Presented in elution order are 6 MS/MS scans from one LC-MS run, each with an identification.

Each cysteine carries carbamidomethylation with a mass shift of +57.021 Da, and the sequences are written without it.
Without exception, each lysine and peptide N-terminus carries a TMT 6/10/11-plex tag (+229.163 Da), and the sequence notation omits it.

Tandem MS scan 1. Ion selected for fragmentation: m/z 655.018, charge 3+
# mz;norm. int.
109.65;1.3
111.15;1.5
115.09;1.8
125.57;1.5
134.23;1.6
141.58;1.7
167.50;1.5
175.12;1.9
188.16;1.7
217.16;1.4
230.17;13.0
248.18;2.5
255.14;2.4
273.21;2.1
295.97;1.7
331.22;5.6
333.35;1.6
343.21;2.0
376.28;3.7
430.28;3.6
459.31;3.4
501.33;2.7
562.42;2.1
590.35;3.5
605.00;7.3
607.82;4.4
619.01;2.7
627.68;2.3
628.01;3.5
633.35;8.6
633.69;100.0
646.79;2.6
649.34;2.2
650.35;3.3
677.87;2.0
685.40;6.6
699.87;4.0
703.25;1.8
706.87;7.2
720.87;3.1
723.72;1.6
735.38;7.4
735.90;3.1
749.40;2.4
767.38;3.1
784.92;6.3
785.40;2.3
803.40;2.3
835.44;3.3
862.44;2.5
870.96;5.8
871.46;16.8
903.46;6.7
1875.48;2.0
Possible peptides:
#1 TVAGGGNSQGRPEM[Oxidation]K (0.90)
Modified residues: oxidation on M14
Formula: C75[13C]8H141N23[15N]2O27S
Calculated mass: 1962.0359 Da
Order not shown by the fragments: G4-R11, P12-E13
Explained peaks: {"y1": 376.28, "y4": 749.40, "y13++": 767.38, "b1": 331.22, "b2": 430.28, "b3": 501.33, "b11++": 607.82, "b13++": 720.87, "y2-CH4SO": 459.31, "y4-CH4SO": 685.40, "y13-CH4SO++": 735.38, "precursor-CH4SO+++": 633.69, "precursor-NH3+++": 649.34, "whole tag": 230.17}

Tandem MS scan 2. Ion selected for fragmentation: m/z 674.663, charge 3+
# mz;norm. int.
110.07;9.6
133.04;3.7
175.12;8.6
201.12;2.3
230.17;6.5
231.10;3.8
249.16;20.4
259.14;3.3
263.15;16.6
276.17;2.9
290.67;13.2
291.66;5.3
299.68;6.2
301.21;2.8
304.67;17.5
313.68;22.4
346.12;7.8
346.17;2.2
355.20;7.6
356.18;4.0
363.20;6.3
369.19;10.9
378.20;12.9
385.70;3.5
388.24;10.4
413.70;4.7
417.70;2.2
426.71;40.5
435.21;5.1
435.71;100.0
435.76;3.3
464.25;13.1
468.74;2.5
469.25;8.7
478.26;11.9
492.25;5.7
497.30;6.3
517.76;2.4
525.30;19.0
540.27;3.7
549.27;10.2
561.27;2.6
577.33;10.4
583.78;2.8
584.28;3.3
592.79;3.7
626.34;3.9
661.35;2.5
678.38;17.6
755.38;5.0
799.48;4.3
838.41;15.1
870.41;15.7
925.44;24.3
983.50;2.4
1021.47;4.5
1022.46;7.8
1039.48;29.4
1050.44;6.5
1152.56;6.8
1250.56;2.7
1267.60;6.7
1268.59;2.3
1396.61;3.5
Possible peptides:
#1 ASHTEDINSCTLTSTR (0.99)
Modified residues: only the fixed ones
Formula: C78[13C]4H137N24[15N]O32S
Calculated mass: 2020.9687 Da
Order not shown by the fragments: none
Explained peaks: {"y1": 175.12, "y2": 276.17, "y3": 363.20, "y4": 464.25, "y5": 577.33, "y6": 678.38, "y7": 838.41, "y8": 925.44, "y9": 1039.48, "y10": 1152.56, "y11": 1267.60, "b1": 301.21, "b2": 388.24, "b3": 525.30, "b3++": 263.15, "b4": 626.34, "b4++": 313.68, "b5": 755.38, "b5++": 378.20, "b6": 870.41, "b6++": 435.71, "b7": 983.50, "b7++": 492.25, "b8++": 549.27, "b9++": 592.79, "y2-NH3": 259.14, "y6-NH3": 661.35, "y9-H2O": 1021.47, "y9-NH3": 1022.46, "y11-NH3": 1250.56, "b4-H2O++": 304.67, "b5-H2O++": 369.19, "b6-H2O++": 426.71, "b8-H2O++": 540.27, "b9-H2O++": 583.78, "b9-NH3++": 584.28, "a3": 497.30, "internal-TE": 231.10, "internal-TED": 346.12, "imm(H)": 110.07, "imm(C(cam))": 133.04, "whole tag": 230.17}

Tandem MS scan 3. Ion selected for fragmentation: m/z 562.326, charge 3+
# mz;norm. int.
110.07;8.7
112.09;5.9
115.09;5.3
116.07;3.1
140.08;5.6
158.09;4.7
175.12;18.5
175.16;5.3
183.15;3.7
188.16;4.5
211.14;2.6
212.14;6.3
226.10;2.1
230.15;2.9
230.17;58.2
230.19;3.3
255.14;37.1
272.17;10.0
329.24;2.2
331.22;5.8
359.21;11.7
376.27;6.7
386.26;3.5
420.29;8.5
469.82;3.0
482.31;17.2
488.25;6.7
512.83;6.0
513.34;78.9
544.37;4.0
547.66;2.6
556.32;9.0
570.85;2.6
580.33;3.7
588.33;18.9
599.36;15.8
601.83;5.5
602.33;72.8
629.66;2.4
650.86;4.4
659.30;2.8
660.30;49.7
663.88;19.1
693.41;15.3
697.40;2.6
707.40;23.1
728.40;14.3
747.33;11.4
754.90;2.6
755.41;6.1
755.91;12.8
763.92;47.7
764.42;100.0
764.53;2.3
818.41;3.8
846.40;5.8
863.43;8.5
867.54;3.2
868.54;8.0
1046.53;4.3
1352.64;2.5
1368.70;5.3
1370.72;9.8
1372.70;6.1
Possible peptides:
#1 EEGDSVKPLPR (0.99)
Modified residues: only the fixed ones
Formula: C68[13C]8H127N17[15N]2O23
Calculated mass: 1683.9561 Da
Order not shown by the fragments: none
Explained peaks: {"y1": 175.12, "y2": 272.17, "y4": 482.31, "y5++": 420.29, "y6++": 469.82, "y7++": 513.34, "y8++": 570.85, "y9++": 599.36, "y10++": 663.88, "b1": 359.21, "b2": 488.25, "b4": 660.30, "b5": 747.33, "b6": 846.40, "b7++": 602.33, "b8++": 650.86, "b9++": 707.40, "y1-NH3": 158.09, "y2-NH3": 255.14, "a1": 331.22, "a6": 818.41, "precursor-H2O+++": 556.32, "internal-PL-CO": 183.15, "internal-PL": 211.14, "internal-SVK": 544.37, "imm(R-NH3)": 112.09, "whole tag": 230.17}

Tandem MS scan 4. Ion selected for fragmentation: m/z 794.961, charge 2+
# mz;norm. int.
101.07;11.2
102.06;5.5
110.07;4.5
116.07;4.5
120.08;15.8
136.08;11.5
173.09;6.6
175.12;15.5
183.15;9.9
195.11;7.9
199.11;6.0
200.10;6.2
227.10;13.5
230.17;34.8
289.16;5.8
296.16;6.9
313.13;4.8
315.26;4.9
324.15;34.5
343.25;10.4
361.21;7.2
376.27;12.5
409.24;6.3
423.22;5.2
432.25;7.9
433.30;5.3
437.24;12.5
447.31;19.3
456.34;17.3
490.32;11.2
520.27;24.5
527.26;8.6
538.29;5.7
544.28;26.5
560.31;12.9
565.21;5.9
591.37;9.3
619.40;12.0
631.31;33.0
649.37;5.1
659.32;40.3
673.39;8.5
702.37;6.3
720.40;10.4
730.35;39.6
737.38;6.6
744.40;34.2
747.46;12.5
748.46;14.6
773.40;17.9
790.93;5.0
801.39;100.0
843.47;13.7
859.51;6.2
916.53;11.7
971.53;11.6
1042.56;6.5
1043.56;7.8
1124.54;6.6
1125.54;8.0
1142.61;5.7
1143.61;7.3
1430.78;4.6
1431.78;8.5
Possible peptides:
#1 MAQLGPISDAK (0.90)
Modified residues: only the fixed ones
Formula: C64[13C]8H123N15[15N]2O20S
Calculated mass: 1587.9060 Da
Order not shown by the fragments: P6-I7, S8-D9
Explained peaks: {"y1": 376.27, "y2": 447.31, "y4": 649.37, "y6": 859.51, "y7": 916.53, "b1": 361.21, "b2": 432.25, "b3": 560.31, "b4": 673.39, "b9": 1142.61, "imm(Q)": 101.07, "whole tag": 230.17, "b9 isotope": 1143.61}

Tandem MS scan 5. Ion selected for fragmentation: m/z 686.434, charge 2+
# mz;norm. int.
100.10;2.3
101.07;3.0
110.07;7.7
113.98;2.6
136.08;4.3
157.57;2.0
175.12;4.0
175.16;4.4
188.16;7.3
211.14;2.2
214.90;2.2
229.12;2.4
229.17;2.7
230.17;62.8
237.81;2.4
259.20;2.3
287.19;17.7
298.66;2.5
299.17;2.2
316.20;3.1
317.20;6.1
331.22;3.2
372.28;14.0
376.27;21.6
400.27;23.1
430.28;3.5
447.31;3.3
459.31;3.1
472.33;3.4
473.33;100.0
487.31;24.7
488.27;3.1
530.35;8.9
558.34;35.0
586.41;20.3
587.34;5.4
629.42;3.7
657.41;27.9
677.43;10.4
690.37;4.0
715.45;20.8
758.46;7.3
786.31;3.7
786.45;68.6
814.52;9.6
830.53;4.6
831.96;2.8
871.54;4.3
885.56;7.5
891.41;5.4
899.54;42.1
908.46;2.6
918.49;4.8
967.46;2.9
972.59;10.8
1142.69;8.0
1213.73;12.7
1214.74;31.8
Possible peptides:
#1 GLSAVELPK (0.99)
Modified residues: only the fixed ones
Formula: C57[13C]8H112N12[15N]2O17
Calculated mass: 1370.8539 Da
Order not shown by the fragments: none
Explained peaks: {"y1": 376.27, "y2": 473.33, "y3": 586.41, "y4": 715.45, "y5": 814.52, "y6": 885.56, "y7": 972.59, "b1": 287.19, "b2": 400.27, "b3": 487.31, "b4": 558.34, "b5": 657.41, "b6": 786.45, "b7": 899.54, "a1": 259.20, "a2": 372.28, "a4": 530.35, "a5": 629.42, "a6": 758.46, "a7": 871.54, "precursor-H2O++": 677.43, "internal-LP": 211.14, "internal-VE": 229.12, "whole tag": 230.17}

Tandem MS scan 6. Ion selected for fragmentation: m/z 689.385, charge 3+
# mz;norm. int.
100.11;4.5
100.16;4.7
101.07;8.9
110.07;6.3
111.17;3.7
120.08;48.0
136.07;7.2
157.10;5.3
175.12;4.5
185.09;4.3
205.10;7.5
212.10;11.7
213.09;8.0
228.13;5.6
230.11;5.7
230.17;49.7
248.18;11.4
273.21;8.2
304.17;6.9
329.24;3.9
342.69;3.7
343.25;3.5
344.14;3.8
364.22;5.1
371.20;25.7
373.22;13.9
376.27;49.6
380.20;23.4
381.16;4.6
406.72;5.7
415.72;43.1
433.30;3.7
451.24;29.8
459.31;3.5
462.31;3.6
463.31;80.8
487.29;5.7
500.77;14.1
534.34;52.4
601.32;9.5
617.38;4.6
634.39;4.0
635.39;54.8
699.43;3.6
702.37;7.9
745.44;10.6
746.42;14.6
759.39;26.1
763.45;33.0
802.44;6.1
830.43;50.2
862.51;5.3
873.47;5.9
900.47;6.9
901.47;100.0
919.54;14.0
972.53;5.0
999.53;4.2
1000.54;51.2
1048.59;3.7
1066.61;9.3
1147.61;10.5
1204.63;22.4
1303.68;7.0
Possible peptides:
#1 WANTGAAVFGVQTASK (0.99)
Modified residues: only the fixed ones
Formula: C88[13C]8H150N22[15N]2O26
Calculated mass: 2065.1362 Da
Order not shown by the fragments: W1-A2
Explained peaks: {"y1": 376.27, "y2": 463.31, "y3": 534.34, "y4": 635.39, "y5": 763.45, "y6": 862.51, "y7": 919.54, "y8": 1066.61, "b2": 487.29, "b3": 601.32, "b4": 702.37, "b5": 759.39, "b6": 830.43, "b7": 901.47, "b8": 1000.54, "b9": 1147.61, "b10": 1204.63, "b11": 1303.68, "y4-H2O": 617.38, "y5-H2O": 745.44, "y5-NH3": 746.42, "y5-H2O++": 373.22, "y8-H2O": 1048.59, "a6": 802.44, "a7": 873.47, "internal-GV": 157.10, "internal-FG": 205.10, "internal-QT-H2O": 212.10, "internal-VQ": 228.13, "internal-QT": 230.11, "internal-VFG": 304.17, "imm(Q)": 101.07, "imm(F)": 120.08, "whole tag": 230.17}

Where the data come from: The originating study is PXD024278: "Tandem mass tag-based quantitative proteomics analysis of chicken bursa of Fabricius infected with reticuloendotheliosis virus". The sample was obtained from Gallus gallus. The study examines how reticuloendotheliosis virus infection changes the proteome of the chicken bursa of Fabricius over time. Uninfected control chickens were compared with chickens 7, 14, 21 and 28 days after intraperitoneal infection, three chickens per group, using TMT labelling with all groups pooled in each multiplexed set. Sample details: strain: specific-pathogen-free chicken; material: bursa of Fabricius; fraction: 5. The proteins were cleaved with trypsin. The instrument was Q Exactive Plus, and the fragmentation method was HCD.